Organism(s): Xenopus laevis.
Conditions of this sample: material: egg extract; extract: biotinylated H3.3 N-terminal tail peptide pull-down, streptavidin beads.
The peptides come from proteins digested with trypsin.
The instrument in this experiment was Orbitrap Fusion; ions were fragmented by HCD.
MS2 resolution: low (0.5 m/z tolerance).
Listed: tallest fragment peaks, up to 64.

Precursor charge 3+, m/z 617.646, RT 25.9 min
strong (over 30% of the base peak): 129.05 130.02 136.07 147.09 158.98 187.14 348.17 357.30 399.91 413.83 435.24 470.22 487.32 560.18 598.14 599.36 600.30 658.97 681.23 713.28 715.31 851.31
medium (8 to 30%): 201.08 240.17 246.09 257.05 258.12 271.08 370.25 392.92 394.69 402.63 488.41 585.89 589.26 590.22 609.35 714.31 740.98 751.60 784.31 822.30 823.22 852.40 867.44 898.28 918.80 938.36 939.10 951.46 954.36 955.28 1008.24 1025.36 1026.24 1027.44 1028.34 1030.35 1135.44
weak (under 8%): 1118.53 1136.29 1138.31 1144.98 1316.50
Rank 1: RELAKDIAGDTSGDFQK
Confidence: very high
Modified residues: none; Molecular formula: C78H127N23O29; Calculated mass: 1849.9170 Da; Matched intensity: 32%; Backbone bonds with an ion: 8 of 16; Protein: Annexin (anxa1.S, Q7SZ11); Position in protein: 157-173; Taxon: Xenopus laevis; Residues whose order the peaks leave open: R1-A4, G9-T11, S12-D14, F15-Q16
Fragment matches: 129.05 a1 or y1-H2O; 147.09 y1; 357.30 b6++ or b10+++; 715.31 b14++; 713.28 b6; 598.14 b5; 413.83 b7++; 681.23 y6; 470.22 b4; 954.36 y9; 585.89 b11++; 258.12 a2; 1025.36 y10; 257.05 y2-H2O; 1138.31 y11